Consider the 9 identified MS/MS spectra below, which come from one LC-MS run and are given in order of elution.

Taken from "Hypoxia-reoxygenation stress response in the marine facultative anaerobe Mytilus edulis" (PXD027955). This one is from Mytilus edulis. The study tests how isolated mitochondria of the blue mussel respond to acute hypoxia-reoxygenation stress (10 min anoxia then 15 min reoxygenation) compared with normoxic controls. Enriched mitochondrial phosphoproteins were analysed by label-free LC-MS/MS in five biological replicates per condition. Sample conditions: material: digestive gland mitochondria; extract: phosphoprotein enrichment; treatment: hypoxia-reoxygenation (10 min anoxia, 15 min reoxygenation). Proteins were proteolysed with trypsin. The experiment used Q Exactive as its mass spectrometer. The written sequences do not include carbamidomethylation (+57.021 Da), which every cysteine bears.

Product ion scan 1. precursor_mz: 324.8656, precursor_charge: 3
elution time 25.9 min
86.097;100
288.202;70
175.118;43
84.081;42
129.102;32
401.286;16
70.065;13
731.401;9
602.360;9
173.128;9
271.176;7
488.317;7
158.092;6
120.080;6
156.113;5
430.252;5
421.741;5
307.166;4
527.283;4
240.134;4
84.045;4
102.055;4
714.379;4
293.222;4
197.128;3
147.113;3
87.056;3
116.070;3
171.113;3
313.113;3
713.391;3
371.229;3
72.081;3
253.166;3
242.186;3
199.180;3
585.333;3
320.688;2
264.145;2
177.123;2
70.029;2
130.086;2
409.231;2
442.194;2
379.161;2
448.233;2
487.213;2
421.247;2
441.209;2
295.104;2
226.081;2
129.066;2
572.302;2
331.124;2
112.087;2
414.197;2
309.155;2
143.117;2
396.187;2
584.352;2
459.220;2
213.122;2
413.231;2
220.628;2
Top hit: LKENSLIR 0.99
Chemical formula: C42H77N13O13
Calculated mass: 971.5764 Da
From protein: MFN2 (MEDL_27245, A0A8S3RX23)
Measured neutral mass: 971.575 Da
Labelled peaks: y1 = 175.118 | y2 = 288.202 | y3 = 401.286 | y4 = 488.317 | y5 = 602.360 | y6 = 731.401 | y7²⁺ = 430.252 | b2 = 242.186 | b3 = 371.229 | b5 = 572.302 | y1-NH3 = 158.092 | y2-NH3 = 271.176 | y5-H2O = 584.352 | y5-NH3 = 585.333 | y6-H2O = 713.391 | y6-NH3 = 714.379 | y7-H2O²⁺ = 421.247 | y7-NH3²⁺ = 421.741 | int. ENS-H2O = 313.113 | int. ENS = 331.124 | int. KENS = 459.220 | imm E-H2O = 84.045 | imm K-NH3 = 84.081 | imm L/I = 86.097 | imm N = 87.056 | imm E = 102.055 | imm R-NH3 = 112.087

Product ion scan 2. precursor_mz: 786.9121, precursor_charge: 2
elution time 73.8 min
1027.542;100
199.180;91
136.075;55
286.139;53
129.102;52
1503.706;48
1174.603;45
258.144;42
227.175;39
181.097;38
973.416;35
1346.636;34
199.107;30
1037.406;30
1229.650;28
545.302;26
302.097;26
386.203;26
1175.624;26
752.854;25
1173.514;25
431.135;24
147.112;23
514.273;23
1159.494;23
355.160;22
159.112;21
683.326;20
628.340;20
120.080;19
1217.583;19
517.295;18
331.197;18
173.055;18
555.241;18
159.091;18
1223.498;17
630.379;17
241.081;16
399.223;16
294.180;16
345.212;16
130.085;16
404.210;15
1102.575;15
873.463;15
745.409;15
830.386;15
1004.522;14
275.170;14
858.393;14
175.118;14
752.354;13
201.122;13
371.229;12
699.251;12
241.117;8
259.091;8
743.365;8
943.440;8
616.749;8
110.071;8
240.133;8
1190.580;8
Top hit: LIEDTQQDLIEQK 0.99
Chemical formula: C67H113N17O26
Calculated mass: 1571.8043 Da
From protein: BICD (MEDL_60630, A0A8S3V3Q7)
Measured neutral mass: 1571.810 Da
Labelled peaks: y1 = 147.112 | y2 = 275.170 | y3 = 404.210 | y4 = 517.295 | y5 = 630.379 | y6 = 745.409 | y7 = 873.463 | y9 = 1102.575 | y10 = 1217.583 | y11 = 1346.636 | b2 = 227.175 | b8 = 943.440 | y1-H2O = 129.102 | y1-NH3 = 130.085 | y2-NH3 = 258.144 | y3-H2O = 386.203 | b6-NH3 = 683.326 | a2 = 199.180

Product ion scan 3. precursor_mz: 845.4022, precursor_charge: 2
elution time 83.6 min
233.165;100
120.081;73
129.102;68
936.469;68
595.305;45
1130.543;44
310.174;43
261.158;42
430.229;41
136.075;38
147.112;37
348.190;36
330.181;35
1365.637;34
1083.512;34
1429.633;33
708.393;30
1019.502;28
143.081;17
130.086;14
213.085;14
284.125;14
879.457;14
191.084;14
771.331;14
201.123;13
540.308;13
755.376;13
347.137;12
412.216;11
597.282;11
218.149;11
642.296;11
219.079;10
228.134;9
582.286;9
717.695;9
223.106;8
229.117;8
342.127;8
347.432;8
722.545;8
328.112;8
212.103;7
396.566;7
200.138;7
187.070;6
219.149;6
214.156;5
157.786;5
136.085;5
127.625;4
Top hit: FISMQM(ox)GGNLGEVYK 0.99
Chemical formula: C74H116N18O23S2
Calculated mass: 1688.7902 Da
Measured neutral mass: 1688.790 Da
Labelled peaks: y1 = 147.112 | y2 = 310.174 | y5 = 595.305 | y6 = 708.393 | y8 = 879.457 | y9 = 936.469 | y10 = 1083.512 | y13 = 1429.633 | b2 = 261.158 | b3 = 348.190 | y1-H2O = 129.102 | y1-NH3 = 130.086 | y11-H2O²⁺ = 597.282 | y13-CH4SO = 1365.637 | b3-H2O = 330.181 | a2 = 233.165 | int. GE = 187.070 | int. SM-CO = 191.084 | int. NL-CO = 200.138 | int. IS = 201.123 | int. SM = 219.079 | int. NL = 228.134 | int. EV = 229.117 | int. SMQ = 347.137 | imm F = 120.081 | imm Y = 136.075

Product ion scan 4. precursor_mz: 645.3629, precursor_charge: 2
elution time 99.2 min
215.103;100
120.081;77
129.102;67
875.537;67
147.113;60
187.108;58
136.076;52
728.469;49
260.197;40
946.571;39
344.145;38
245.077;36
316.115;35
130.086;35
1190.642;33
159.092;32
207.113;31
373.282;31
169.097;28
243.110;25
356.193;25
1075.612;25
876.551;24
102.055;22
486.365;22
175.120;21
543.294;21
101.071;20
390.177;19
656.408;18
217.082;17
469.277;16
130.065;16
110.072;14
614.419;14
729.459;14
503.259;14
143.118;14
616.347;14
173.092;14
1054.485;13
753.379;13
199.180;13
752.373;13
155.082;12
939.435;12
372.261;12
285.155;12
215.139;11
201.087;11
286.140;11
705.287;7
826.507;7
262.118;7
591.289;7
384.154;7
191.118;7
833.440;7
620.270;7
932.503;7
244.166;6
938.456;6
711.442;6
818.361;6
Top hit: VDEAFNQLLIK 0.90
Chemical formula: C59H96N14O18
Calculated mass: 1288.7027 Da
From protein: Uncharacterized protein (MEDL_42676, A0A8S3T7F4)
Measured neutral mass: 1288.711 Da
Labelled peaks: y1 = 147.113 | y2 = 260.197 | y3 = 373.282 | y4 = 486.365 | y5 = 614.419 | y6 = 728.469 | y7 = 875.537 | y8 = 946.571 | y9 = 1075.612 | y10 = 1190.642 | b2 = 215.103 | b3 = 344.145 | y1-H2O = 129.102 | y1-NH3 = 130.086 | y6-NH3 = 711.442 | a2 = 187.108 | int. EA-CO = 173.092 | int. EA = 201.087 | int. DE-CO = 217.082 | int. NQ = 243.110 | int. DE = 245.077 | int. FN = 262.118 | int. DEA = 316.115 | int. NQL = 356.193 | int. FNQ = 390.177 | int. NQLL = 469.277 | int. FNQL = 503.259 | imm Q = 101.071 | imm E = 102.055 | imm F = 120.081

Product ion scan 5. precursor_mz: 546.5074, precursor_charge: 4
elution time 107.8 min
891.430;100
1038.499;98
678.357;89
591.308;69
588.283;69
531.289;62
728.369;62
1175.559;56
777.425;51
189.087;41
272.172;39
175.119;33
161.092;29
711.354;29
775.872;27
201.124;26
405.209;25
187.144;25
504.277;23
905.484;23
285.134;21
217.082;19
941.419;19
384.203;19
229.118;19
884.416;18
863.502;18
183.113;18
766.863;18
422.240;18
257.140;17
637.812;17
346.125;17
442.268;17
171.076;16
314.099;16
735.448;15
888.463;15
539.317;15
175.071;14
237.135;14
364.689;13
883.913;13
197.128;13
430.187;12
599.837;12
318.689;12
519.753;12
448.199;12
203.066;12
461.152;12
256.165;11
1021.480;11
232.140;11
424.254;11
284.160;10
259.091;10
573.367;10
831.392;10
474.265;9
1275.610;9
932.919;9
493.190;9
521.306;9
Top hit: STLDSEEFVHFYHSVTER 0.99
Chemical formula: C97H139N25O33
Calculated mass: 2181.9967 Da
Measured neutral mass: 2182.000 Da
Labelled peaks: y1 = 175.119 | y3 = 405.209 | y4 = 504.277 | y5 = 591.308 | y6 = 728.369 | y6²⁺ = 364.689 | y7 = 891.430 | y8 = 1038.499 | y8²⁺ = 519.753 | y9 = 1175.559 | y9²⁺ = 588.283 | y10²⁺ = 637.812 | y11²⁺ = 711.354 | y12²⁺ = 775.872 | y14²⁺ = 883.913 | y15²⁺ = 941.419 | b2 = 189.087 | y8-NH3 = 1021.480 | y12-H2O²⁺ = 766.863 | y13-H2O²⁺ = 831.392 | b2-H2O = 171.076 | b3-H2O = 284.160 | a2 = 161.092 | int. DS-CO = 175.071 | int. VT-H2O = 183.113 | int. VT = 201.124 | int. DS = 203.066 | int. SE = 217.082 | int. LD = 229.118 | int. VH = 237.135 | int. HF-CO = 257.140 | int. EE = 259.091 | int. HF = 285.134 | int. SEE = 346.125 | int. FVH = 384.203 | int. HFY = 448.199 | int. DSEE = 461.152 | int. SEEF = 493.190 | y14²⁺ isotope = 884.416

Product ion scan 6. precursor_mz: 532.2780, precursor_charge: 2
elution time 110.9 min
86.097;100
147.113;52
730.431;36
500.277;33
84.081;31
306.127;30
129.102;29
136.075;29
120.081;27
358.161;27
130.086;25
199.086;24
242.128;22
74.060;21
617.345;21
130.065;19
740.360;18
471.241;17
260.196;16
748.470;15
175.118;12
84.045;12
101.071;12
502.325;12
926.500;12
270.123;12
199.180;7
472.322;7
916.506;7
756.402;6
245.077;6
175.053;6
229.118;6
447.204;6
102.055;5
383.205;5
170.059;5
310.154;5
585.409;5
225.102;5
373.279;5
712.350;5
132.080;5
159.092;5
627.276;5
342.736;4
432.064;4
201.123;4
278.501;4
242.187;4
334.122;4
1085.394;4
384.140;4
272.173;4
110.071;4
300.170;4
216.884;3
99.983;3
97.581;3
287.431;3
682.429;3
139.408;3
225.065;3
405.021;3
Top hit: M(ox)WIDELIK 0.99
Chemical formula: C49H78N10O14S
Calculated mass: 1062.5420 Da
From protein: Reverse transcriptase domain-containing protein (MEDL_39493, A0A8S3SXN3)
Measured neutral mass: 1062.541 Da
Labelled peaks: y1 = 147.113 | y2 = 260.196 | y3 = 373.279 | y4 = 502.325 | y5 = 617.345 | y6 = 730.431 | y7 = 916.506 | b2 = 334.122 | b3 = 447.204 | y1-H2O = 129.102 | y1-NH3 = 130.086 | y2-H2O = 242.187 | y5-H2O²⁺ = 300.170 | b2-CH4SO = 270.123 | b3-CH4SO = 383.205 | b5-CH4SO = 627.276 | b6-CH4SO = 740.360 | a2 = 306.127 | parent-CH4SO²⁺ = 500.277 | int. IDE = 358.161 | int. IDEL = 471.241 | imm E-H2O = 84.045 | imm K-NH3 = 84.081 | imm L/I = 86.097 | imm E = 102.055 | imm W = 159.092

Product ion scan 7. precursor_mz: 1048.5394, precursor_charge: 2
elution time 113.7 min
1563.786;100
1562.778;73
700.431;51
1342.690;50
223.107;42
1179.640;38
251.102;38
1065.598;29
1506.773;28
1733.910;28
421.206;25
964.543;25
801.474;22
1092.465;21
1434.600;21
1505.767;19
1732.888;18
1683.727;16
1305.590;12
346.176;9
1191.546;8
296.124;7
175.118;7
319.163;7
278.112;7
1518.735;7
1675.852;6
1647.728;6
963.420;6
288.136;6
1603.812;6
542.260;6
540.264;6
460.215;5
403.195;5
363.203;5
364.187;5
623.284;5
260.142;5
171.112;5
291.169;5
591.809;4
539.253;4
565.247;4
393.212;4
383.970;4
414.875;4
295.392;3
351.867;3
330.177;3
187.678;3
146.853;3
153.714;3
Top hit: SYIGIGYYNTYTPTTILR 0.99
Chemical formula: C98H146N22O29
Calculated mass: 2095.0626 Da
From protein: Glycine cleavage system P protein (MEDL_18607, A0A8S3R8L1)
Measured neutral mass: 2095.064 Da
Labelled peaks: y1 = 175.118 | y6 = 700.431 | y7 = 801.474 | y8 = 964.543 | y9 = 1065.598 | y10 = 1179.640 | y11 = 1342.690 | y12 = 1505.767 | y13 = 1562.778 | y14 = 1675.852 | y15 = 1732.888 | b2 = 251.102 | b3 = 364.187 | b4 = 421.206 | b3-H2O = 346.176 | b4-H2O = 403.195 | a2 = 223.107 | a4 = 393.212 | int. IG = 171.112 | int. YN = 278.112 | y12 isotope = 1506.773 | y13 isotope = 1563.786

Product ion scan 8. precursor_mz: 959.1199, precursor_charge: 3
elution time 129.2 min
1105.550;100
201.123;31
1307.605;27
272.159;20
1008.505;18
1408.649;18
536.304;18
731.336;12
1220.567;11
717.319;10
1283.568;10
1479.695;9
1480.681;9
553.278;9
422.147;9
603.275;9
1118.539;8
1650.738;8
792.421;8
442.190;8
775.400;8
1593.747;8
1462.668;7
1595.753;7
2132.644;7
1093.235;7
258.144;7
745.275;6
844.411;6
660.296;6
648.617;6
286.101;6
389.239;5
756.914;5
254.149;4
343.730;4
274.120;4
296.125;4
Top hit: SLAYGEGAIFNCLATSDPSEQQFLEK 0.90
Chemical formula: C126H191N31O44S
Calculated mass: 2874.3382 Da
From protein: NRCAM (MEDL_64353, A0A8S3VCR4)
Measured neutral mass: 2874.338 Da
Labelled peaks: y3 = 389.239 | y4 = 536.304 | y6 = 792.421 | y8 = 1008.505 | y9 = 1105.550 | y9²⁺ = 553.278 | y10 = 1220.567 | y11 = 1307.605 | y12 = 1408.649 | y13 = 1479.695 | b2 = 201.123 | b3 = 272.159 | b12 = 1283.568 | y2-H2O = 258.144 | y6-NH3 = 775.400 | y13-NH3 = 1462.668 | b3-H2O = 254.149 | b6-H2O = 603.275 | b7-H2O = 660.296 | b8-H2O = 731.336 | b9-H2O = 844.411 | int. CL = 274.120 | int. FNC = 422.147 | int. PSEQ = 442.190 | int. PSEQQF = 717.319

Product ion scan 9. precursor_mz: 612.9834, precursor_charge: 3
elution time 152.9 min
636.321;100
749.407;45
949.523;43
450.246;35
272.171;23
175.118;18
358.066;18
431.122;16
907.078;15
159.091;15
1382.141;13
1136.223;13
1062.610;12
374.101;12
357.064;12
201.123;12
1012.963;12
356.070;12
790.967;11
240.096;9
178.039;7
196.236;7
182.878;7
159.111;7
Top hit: EDM(ox)GIGGVLSLLWFQR 0.90
Chemical formula: C83H129N21O24S
Calculated mass: 1835.9240 Da
From protein: ATP citrate synthase (MEDL_46335, A0A8S3TIU1)
Measured neutral mass: 1835.928 Da
Labelled peaks: y1 = 175.118 | y3 = 450.246 | y4 = 636.321 | y5 = 749.407 | y7 = 949.523 | y8 = 1062.610 | b3-H2O = 374.101 | b4-H2O = 431.122 | int. LS = 201.123 | imm W = 159.091